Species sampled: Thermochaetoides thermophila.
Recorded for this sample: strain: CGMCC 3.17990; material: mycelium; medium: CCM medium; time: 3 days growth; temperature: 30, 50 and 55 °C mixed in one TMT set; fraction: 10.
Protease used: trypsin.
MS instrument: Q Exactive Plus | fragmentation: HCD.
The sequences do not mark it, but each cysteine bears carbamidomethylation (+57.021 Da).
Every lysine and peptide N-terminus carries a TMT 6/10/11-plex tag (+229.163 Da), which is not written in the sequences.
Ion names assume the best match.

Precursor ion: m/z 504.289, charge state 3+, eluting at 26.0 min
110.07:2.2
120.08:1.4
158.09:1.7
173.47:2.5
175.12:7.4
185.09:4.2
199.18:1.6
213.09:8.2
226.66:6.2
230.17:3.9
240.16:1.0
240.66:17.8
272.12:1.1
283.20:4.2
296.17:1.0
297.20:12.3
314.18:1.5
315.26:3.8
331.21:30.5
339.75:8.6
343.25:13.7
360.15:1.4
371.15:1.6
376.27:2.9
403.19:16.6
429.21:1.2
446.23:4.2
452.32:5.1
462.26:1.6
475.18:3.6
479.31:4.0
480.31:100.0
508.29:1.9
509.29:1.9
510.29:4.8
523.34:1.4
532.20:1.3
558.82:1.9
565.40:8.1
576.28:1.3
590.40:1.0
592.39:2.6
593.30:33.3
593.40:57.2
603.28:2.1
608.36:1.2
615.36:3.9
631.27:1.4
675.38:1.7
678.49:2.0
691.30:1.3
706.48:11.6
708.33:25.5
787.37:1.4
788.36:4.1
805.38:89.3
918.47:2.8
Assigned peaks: {"175.12": "y1 +R", "331.21": "y3 +GV", "446.23": "y4 +D", "593.30": "y5 +F", "708.33": "y6 +D", "805.38": "y7 +P", "403.19": "y7^2", "918.47": "y8 +I", "343.25": "b1 +I", "480.31": "b2 +H", "240.66": "b2^2", "593.40": "b3 +L", "297.20": "b3^2", "706.48": "b4 +I", "158.09": "y1-NH3", "314.18": "y3-NH3", "429.21": "y4-NH3", "576.28": "y5-NH3", "691.30": "y6-NH3", "787.37": "y7-H2O", "788.36": "y7-NH3", "315.26": "a1", "452.32": "a2", "565.40": "a3", "678.49": "a4", "185.09": "int PD-CO", "213.09": "int PD", "272.12": "int DGV", "360.15": "int PDF", "475.18": "int PDFD", "532.20": "int PDFDG", "631.27": "int PDFDGV", "110.07": "imm(H)", "120.08": "imm(F)", "230.17": "intact tag"}
Rank 1: IHLIPDFDGVR [0.99]
Mods: only the fixed ones | Calculated mass: 1509.8507 Da | Explained intensity: 89% | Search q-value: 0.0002 | Observed mass: 1509.845 Da | Stretches of unproven order: G9-V10